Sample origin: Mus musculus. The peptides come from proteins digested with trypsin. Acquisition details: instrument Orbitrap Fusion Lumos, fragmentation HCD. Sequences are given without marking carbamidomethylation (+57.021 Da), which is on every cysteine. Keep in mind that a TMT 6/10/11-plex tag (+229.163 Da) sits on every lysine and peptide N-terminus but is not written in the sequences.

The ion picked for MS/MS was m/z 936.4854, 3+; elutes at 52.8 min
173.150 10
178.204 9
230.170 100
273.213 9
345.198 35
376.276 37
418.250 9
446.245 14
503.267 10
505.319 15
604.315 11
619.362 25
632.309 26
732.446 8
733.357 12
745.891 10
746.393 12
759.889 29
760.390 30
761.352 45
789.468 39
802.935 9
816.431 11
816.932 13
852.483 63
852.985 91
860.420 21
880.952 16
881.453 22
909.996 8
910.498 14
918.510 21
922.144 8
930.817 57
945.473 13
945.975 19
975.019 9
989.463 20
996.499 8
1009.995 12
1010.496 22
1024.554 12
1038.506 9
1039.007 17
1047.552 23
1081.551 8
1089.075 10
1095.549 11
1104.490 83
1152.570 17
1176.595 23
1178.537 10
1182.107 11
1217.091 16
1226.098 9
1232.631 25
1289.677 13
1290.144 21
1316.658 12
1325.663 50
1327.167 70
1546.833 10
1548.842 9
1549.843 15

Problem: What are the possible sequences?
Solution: DTGEEVEDGKIEEEGLNEK
Estimated probability: 0.99

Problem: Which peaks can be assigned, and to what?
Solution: 230.170 (whole tag), 852.985 (y11 2+ M+1), 1104.490 (b8), 852.483 (y11 2+), 930.817 (prec-NH3 3+), 761.352 (b5), 789.468 (y5), 376.276 (y1), 345.198 (b1), 760.390 (b10 2+ M+1), 759.889 (b10 2+), 632.309 (b4), 619.362 (y3), 1176.595 (y8), 1047.552 (y7), 1010.496 (b14 2+ M+1), 881.453 (b12 2+ M+1), 918.510 (y6), 860.420 (b6), 989.463 (b7), 945.975 (b13 2+ M+1), 1039.007 (b15 2+ M+1), 880.952 (b12 2+), 505.319 (y2), 910.498 (y12 2+ M+1), 446.245 (b2), 945.473 (b13 2+), 816.932 (b11 2+ M+1), 1289.677 (y9), 733.357 (a5), 1009.995 (b14 2+), 816.431 (b11 2+), 604.315 (a4), 503.267 (b3), 1038.506 (b15 2+), 418.250 (a2), 732.446 (y4), 909.996 (y12 2+)